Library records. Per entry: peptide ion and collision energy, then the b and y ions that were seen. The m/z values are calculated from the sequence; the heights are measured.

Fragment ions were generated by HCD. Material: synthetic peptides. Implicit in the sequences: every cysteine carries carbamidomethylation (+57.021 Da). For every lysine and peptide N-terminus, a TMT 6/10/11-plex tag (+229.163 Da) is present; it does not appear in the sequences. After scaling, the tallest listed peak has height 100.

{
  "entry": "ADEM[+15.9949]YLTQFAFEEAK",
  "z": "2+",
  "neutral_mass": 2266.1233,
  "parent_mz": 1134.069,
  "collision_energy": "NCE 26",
  "peaks": [[301.2073, 24, "b1"], [376.2757, 71, "y1"], [416.2343, 100, "b2"], [447.3128, 85, "y2"], [545.2769, 47, "b3"], [576.3555, 53, "y3"], [692.3123, 24, "b4"], [705.3980, 32, "y4"], [852.4664, 41, "y5"], [855.3756, 29, "b5"], [923.5035, 44, "y6"], [968.4597, 38, "b6"], [1069.5073, 26, "b7"], [1070.5720, 50, "y7"], [1197.5659, 21, "b8"], [1299.6782, 32, "y9"], [1344.6343, 12, "b9"], [1412.7623, 9, "y10"], [1415.6714, 9, "b10"], [1562.7399, 6, "b11"], [1575.8257, 9, "y11"], [1691.7825, 6, "b12"]]
}

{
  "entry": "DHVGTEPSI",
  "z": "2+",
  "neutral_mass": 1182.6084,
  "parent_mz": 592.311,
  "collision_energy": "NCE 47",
  "peaks": [[110.0706, 7, "imm(H)"], [132.1019, 3, "y1"], [219.1339, 21, "y2"], [316.1867, 12, "y3"], [319.6766, 11, "b4 2+"], [345.1971, 55, "b1"], [370.2004, 1, "b5 2+"], [482.2561, 100, "b2"], [483.2481, 16, "b7 2+"], [581.3245, 17, "b3"], [638.3459, 16, "b4"], [739.3936, 5, "b5"], [868.4362, 1, "b6"]]
}

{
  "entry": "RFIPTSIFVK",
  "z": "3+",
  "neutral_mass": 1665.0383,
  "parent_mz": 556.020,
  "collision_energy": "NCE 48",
  "peaks": [[193.6393, 33, "b1 2+"], [267.1735, 16, "b2 2+"], [323.7155, 11, "b3 2+"], [372.2419, 16, "b4 2+"], [376.2757, 100, "y1"], [386.2713, 23, "b1"], [422.7657, 13, "b5 2+"], [466.2818, 20, "b6 2+"], [475.3441, 54, "y2"], [522.8238, 3, "b7 2+"], [533.3397, 10, "b2"], [596.3580, 1, "b8 2+"], [622.4125, 37, "y3"], [646.4238, 8, "b3"], [735.4966, 3, "y4"], [822.5287, 3, "y5"], [844.5242, 3, "b5"], [923.5764, 1, "y6"], [931.5563, 7, "b6"], [1044.6404, 2, "b7"]]
}

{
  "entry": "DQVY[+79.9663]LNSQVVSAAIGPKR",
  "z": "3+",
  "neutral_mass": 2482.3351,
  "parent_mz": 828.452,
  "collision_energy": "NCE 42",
  "peaks": [[175.1190, 30, "y1"], [315.2184, 2, "y3 2+"], [343.7292, 9, "y4 2+"], [345.1971, 66, "b1"], [400.2712, 8, "y5 2+"], [435.7898, 6, "y6 2+"], [471.3083, 8, "y7 2+"], [473.2557, 66, "b2"], [514.8243, 14, "y8 2+"], [564.3585, 14, "y9 2+"], [572.3242, 100, "b3"], [613.8928, 9, "y10 2+"], [629.4296, 6, "y3"], [677.9221, 5, "y11 2+"], [686.4510, 35, "y4"], [721.4380, 7, "y12 2+"], [799.5352, 20, "y5"], [815.3538, 79, "b4"], [870.5723, 20, "y6"], [928.4379, 39, "b5"], [941.6094, 21, "y7"], [1028.6414, 51, "y8"], [1042.4808, 24, "b6"], [1127.7098, 36, "y9"], [1129.5128, 5, "b7"], [1226.7782, 15, "y10"], [1257.5714, 6, "b8"], [1441.8688, 6, "y12"], [1555.9117, 6, "y13"], [1668.9958, 5, "y14"]]
}

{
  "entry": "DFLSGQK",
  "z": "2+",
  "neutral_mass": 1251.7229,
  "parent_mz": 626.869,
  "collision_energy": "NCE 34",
  "peaks": [[345.1971, 100, "b1"], [376.2757, 13, "y1"], [492.2656, 8, "b2"], [504.3343, 5, "y2"], [561.3558, 7, "y3"], [605.3496, 6, "b3"], [648.3878, 12, "y4"], [692.3817, 3, "b4"], [749.4031, 2, "b5"], [761.4719, 6, "y5"], [877.4617, 3, "b6"], [908.5403, 45, "y6"]]
}

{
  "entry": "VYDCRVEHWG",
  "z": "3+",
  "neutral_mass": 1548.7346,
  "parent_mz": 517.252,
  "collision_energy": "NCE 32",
  "peaks": [[262.1186, 14, "y2"], [329.2386, 5, "b1"], [399.1775, 2, "y3"], [462.2340, 5, "b5 2+"], [472.2138, 21, "y7 2+"], [492.3019, 3, "b2"], [511.7682, 3, "b6 2+"], [528.2201, 1, "y4"], [576.2895, 48, "b7 2+"], [607.3289, 61, "b3"], [644.8189, 100, "b8 2+"], [767.3596, 2, "b4"], [1151.5717, 5, "b7"]]
}

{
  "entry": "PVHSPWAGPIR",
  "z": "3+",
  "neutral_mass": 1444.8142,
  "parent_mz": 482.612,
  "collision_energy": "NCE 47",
  "peaks": [[175.1190, 26, "y1"], [282.1788, 13, "b3 2+"], [288.2030, 2, "y2"], [325.6948, 9, "b4 2+"], [327.2230, 7, "b1"], [374.2212, 4, "b5 2+"], [385.2558, 5, "y3"], [426.2914, 100, "b2"], [442.2773, 18, "y4"], [513.3143, 39, "y5"], [563.3503, 12, "b3"], [650.3823, 5, "b4"], [699.3937, 19, "y6"], [796.4464, 9, "y7"], [883.4785, 1, "y8"]]
}

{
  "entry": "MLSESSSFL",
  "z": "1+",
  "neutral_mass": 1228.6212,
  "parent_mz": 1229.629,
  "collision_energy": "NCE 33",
  "peaks": [[279.1703, 3, "y2"], [361.2107, 100, "b1"], [474.2948, 80, "b2"], [561.3268, 53, "b3"], [690.3694, 79, "b4"], [777.4014, 52, "b5"], [864.4334, 42, "b6"], [869.4251, 1, "y8"], [951.4655, 46, "b7"], [1098.5339, 21, "b8"]]
}

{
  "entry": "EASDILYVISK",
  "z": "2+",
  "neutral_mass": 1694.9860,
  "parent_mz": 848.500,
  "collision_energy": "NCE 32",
  "peaks": [[359.2128, 35, "b1"], [376.2757, 30, "y1"], [430.2499, 22, "b2"], [463.3078, 63, "y2"], [517.2819, 10, "b3"], [576.3918, 54, "y3"], [632.3089, 100, "b4"], [675.4603, 36, "y4"], [745.3929, 46, "b5"], [838.5236, 49, "y5"], [858.4770, 61, "b6"], [951.6076, 35, "y6"], [1021.5403, 48, "b7"], [1064.6917, 36, "y7"], [1120.6088, 42, "b8"], [1179.7186, 8, "y8"], [1233.6929, 26, "b9"], [1266.7506, 14, "y9"], [1320.7249, 7, "b10"], [1337.7878, 17, "y10"]]
}

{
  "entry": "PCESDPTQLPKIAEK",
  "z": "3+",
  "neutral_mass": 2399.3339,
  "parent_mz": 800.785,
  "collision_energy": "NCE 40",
  "peaks": [[376.2757, 21, "y1"], [487.2536, 8, "b2"], [505.3183, 10, "y2"], [523.8524, 1, "y5 2+"], [572.3787, 33, "y6 2+"], [576.3555, 21, "y3"], [616.2962, 13, "b3"], [628.9208, 7, "y7 2+"], [689.4395, 13, "y4"], [692.9500, 2, "y8 2+"], [703.3282, 10, "b4"], [743.4739, 1, "y9 2+"], [792.0002, 18, "y10 2+"], [818.3552, 100, "b5"], [856.4581, 7, "b11 2+"], [913.0001, 3, "b12 2+"], [915.4080, 1, "b6"], [948.5187, 2, "b13 2+"], [1013.0400, 2, "b14 2+"], [1016.4556, 10, "b7"], [1046.6974, 4, "y5"], [1143.7501, 32, "y6"], [1144.5142, 16, "b8"], [1256.8342, 4, "y7"], [1257.5983, 10, "b9"], [1582.9933, 3, "y10"]]
}

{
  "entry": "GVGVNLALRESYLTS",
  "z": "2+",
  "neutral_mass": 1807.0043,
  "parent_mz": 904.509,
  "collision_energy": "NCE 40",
  "peaks": [[207.0975, 14, "y2"], [287.1917, 82, "b1"], [386.2601, 36, "b2"], [443.2816, 57, "b3"], [542.3500, 36, "b4"], [555.3533, 19, "b9 2+"], [619.8746, 10, "b10 2+"], [656.3929, 100, "b5"], [663.3906, 16, "b11 2+"], [744.9222, 21, "b12 2+"], [769.4769, 53, "b6"], [801.4643, 15, "b13 2+"], [840.5141, 70, "b7"], [851.9881, 7, "b14 2+"], [855.4207, 7, "y7"], [953.5981, 23, "b8"], [968.5048, 7, "y8"], [1039.5419, 13, "y9"], [1152.6259, 10, "y10"], [1266.6688, 10, "y11"], [1365.7373, 4, "y12"], [1422.7587, 13, "y13"], [1521.8271, 3, "y14"]]
}

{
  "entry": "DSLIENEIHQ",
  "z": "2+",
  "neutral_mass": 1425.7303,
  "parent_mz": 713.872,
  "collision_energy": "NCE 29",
  "peaks": [[147.0764, 13, "y1"], [284.1353, 100, "y2"], [345.1971, 7, "b1"], [397.2194, 11, "y3"], [432.2292, 4, "b2"], [526.2620, 1, "y4"], [545.3132, 13, "b3"], [640.3049, 3, "y5"], [640.8378, 44, "b9 2+"], [658.3973, 20, "b4"], [769.3475, 2, "y6"], [787.4399, 16, "b5"], [901.4828, 10, "b6"], [1030.5254, 50, "b7"], [1082.5476, 1, "y9"], [1143.6095, 42, "b8"]]
}

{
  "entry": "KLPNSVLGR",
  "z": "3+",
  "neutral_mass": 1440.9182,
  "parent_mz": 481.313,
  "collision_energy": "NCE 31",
  "peaks": [[175.1190, 28, "y1"], [232.1404, 4, "y2"], [294.2177, 41, "b1 2+"], [345.2245, 7, "y3"], [350.7597, 56, "b2 2+"], [371.7140, 5, "y7 2+"], [444.2929, 6, "y4"], [456.3076, 28, "b4 2+"], [499.8236, 65, "b5 2+"], [531.3250, 17, "y5"], [549.3578, 70, "b6 2+"], [587.4281, 10, "b1"], [605.8998, 37, "b7 2+"], [634.4105, 40, "b8 2+"], [645.3679, 18, "y6"], [700.5121, 8, "b2"], [742.4206, 100, "y7"], [855.5047, 20, "y8"], [998.6399, 2, "b5"]]
}

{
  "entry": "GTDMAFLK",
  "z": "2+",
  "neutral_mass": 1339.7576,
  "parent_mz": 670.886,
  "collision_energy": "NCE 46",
  "peaks": [[287.1917, 11, "b1"], [376.2757, 24, "y1"], [388.2393, 7, "b2"], [489.3598, 12, "y2"], [503.2663, 100, "b3"], [634.3068, 34, "b4"], [636.4282, 6, "y3"], [705.3439, 28, "b5"], [707.4653, 3, "y4"], [838.5058, 3, "y5"], [852.4123, 9, "b6"], [965.4964, 2, "b7"]]
}